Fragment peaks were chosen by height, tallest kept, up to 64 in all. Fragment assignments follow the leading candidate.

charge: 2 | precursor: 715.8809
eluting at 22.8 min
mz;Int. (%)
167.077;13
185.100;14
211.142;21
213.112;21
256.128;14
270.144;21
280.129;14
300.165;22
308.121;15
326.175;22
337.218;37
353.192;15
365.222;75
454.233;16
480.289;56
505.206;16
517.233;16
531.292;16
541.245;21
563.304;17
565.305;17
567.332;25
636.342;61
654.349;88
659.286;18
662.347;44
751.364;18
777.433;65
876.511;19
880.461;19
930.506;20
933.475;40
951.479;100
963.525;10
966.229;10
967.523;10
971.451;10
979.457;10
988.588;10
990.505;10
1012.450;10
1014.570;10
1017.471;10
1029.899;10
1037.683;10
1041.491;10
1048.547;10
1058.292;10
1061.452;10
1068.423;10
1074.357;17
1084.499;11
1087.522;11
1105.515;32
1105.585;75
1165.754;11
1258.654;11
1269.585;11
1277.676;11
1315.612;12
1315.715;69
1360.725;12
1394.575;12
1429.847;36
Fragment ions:
480.29 → y5
777.43 → y8 +PEA
876.51 → y9 +V
185.10 → b2 +SP
256.13 → b3 +A
353.19 → b4 +P
454.23 → b5 +T
654.35 → b7 +TV
880.46 → b9 +PE
951.48 → b10 +A
1048.55 → b11 +P
1105.59 → b12 +G
1315.72 → b14 +PL
365.22 → y4-H2O
662.35 → y7-H2O
167.08 → b2-H2O
636.34 → b7-H2O
933.48 → b10-H2O
1087.52 → b12-H2O
300.17 → internal-PTT
326.18 → internal-VPE
567.33 → internal-PAPTTV
Candidate sequences:
* SPAPTTVPEAPGPLP	99%
Modified residues: none | Formula: C65H103N15O21 | Theoretical neutral mass: 1429.7453 Da | Share of listed intensity explained: 58% | Backbone bonds with an ion: 11 of 14 | Protein's organism: Homo sapiens | Neutral mass: 1429.747 Da | Order taken from the database: S1-P2, P8-E9, P13-L14

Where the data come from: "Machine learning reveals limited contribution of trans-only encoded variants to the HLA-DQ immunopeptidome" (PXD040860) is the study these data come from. Sample from Homo sapiens. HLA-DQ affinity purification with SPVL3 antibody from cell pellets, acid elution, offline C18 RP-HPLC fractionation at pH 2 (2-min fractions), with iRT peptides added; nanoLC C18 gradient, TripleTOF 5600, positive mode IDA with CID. Sample details: run type: fraction series; strain: IHW09093; material: HLA-homozygous B lymphoblastoid cells; medium: RPMI with 15% fetal bovine serum and sodium pyruvate; extract: HLA-DQ-bound peptides (SPVL3 antibody affinity eluate); fraction: RP-HPLC fraction 21. Enzyme field: none; sample not digested. The instrument in this experiment was TripleTOF 5600.